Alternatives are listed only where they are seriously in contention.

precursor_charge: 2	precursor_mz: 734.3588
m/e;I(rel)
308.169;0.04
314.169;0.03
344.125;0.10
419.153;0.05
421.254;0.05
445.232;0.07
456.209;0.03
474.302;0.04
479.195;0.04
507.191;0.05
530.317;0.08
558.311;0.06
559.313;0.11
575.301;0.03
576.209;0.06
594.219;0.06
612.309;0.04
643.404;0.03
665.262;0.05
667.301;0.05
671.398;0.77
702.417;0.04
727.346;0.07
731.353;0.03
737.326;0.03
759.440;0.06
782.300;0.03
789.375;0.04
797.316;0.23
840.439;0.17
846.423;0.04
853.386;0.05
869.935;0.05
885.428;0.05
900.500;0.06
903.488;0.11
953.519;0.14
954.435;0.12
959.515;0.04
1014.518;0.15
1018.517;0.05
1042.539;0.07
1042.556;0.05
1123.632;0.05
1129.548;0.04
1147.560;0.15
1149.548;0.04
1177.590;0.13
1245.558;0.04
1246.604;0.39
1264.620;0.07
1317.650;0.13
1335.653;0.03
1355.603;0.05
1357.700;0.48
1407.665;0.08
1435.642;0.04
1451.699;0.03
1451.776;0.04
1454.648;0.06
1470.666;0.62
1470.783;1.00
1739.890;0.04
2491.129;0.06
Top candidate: HIGHLLPMDYSAN, 0.99
Mods: none
Theoretical neutral mass: 1466.6976 Da
Share of listed intensity explained: 35%
Cleavages seen: 8 of 12
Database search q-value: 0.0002
Source protein: N-acetyl-D-glucosamine kinase (NAGK, Q9UJ70)
Residues the ladder does not order: H1-G3, P7-D9
Ion assignments:
b3	308.17
internal PMD	344.13
internal IGHL	421.25
b4	445.23
internal PMDY	507.19
a5	530.32
b5	558.31
internal PMDYS	594.22
a6	643.40
internal PMDYSA	665.26
b6	671.40
y7	797.32
b9	1014.52
b10	1177.59
b11-H2O	1246.60
b11	1264.62
b12-H2O	1317.65
b12	1335.65

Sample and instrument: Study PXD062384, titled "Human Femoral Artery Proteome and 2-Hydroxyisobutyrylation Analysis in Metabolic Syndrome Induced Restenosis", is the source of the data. Sample source (organism): Homo sapiens. Peptides were generated by digestion with trypsin. Measurements were performed with timsTOF Pro as the instrument. Peaks come from MaxQuant's processed lists, in which most multiply charged fragments are given as 1+.